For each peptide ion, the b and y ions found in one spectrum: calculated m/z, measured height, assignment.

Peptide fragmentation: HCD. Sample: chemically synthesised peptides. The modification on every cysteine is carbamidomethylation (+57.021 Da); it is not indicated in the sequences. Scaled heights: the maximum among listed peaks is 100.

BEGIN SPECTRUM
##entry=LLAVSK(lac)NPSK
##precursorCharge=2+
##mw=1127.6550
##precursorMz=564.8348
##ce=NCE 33
m/e	norm. int.	ion
147.11	14	y1
227.18	60	b2
234.14	4	y2
298.21	26	b3
331.20	32	y3
366.70	2	y6++
416.23	3	y7++
445.24	19	y4
645.36	10	y5
732.39	62	y6
831.46	41	y7
902.49	100	y8
1015.58	10	y9
END SPECTRUM

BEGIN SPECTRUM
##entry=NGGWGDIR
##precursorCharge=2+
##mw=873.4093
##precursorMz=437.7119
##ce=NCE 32
m/e	norm. int.	ion
172.07	36	b2
175.12	29	y1
229.09	21	b3
230.63	1	y4++
288.20	100	y2
323.67	4	y5++
380.69	2	y7++
403.23	9	y3
415.17	3	b4
460.25	58	y4
587.22	1	b6
646.33	32	y5
703.35	29	y6
760.37	46	y7
END SPECTRUM

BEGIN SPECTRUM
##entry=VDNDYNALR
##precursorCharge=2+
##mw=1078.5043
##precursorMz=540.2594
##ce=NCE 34
m/e	norm. int.	ion
175.12	88	y1
215.10	38	b2
288.20	16	y2
359.24	25	y3
433.21	8	y7++
444.17	4	b4
473.28	49	y4
636.35	88	y5
751.37	40	y6
865.42	88	y7
980.44	100	y8
END SPECTRUM